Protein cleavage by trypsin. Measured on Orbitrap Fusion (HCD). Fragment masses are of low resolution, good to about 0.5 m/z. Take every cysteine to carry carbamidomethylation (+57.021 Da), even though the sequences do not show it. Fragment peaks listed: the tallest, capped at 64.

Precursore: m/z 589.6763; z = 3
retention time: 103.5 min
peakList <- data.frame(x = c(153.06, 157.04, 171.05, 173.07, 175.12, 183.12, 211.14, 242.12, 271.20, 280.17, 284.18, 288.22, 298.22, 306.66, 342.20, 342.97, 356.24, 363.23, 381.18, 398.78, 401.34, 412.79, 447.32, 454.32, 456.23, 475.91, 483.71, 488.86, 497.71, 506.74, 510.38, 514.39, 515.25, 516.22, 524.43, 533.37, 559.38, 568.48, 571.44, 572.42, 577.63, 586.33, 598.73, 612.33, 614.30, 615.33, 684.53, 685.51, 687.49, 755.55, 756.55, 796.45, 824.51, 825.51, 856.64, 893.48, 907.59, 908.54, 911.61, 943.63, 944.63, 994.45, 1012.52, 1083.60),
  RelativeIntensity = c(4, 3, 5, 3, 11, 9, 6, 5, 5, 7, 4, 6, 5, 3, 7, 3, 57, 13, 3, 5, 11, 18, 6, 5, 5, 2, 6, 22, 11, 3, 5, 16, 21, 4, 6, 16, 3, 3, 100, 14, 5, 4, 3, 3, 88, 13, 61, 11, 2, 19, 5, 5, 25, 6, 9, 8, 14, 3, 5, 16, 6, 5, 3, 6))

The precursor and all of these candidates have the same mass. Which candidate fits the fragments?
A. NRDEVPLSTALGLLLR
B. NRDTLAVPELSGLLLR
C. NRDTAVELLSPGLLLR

Option: A; peptide: NRDEVPLSTALGLLLR. b and y ions matched to peaks: 23 for A, 7 for B and 10 for C.

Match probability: 0.99
Annotation:
| m/z | ion |
|---|---|
| 175.12 | y1 |
| 288.22 | y2 |
| 401.34 | y3 |
| 514.39 | y4 |
| 571.44 | y5 |
| 684.53 | y6 |
| 755.55 | y7 |
| 856.64 | y8 |
| 943.63 | y9 |
| 577.63 | y11 2+ |
| 515.25 | b4 |
| 614.30 | b5 |
| 356.24 | b6 2+ |
| 824.51 | b7 |
| 412.79 | b7 2+ |
| 911.61 | b8 |
| 456.23 | b8 2+ |
| 1012.52 | b9 |
| 506.74 | b9 2+ |
| 1083.60 | b10 |
| 893.48 | b8-H2O |
| 497.71 | b9-H2O 2+ |
| 533.37 | b10-H2O 2+ |
| 586.33 | a5 |
| 516.22 | b4 M+1 |
| 572.42 | y5 M+1 |
| 615.33 | b5 M+1 |
| 685.51 | y6 M+1 |
| 756.55 | y7 M+1 |
| 825.51 | b7 M+1 |
| 944.63 | y9 M+1 |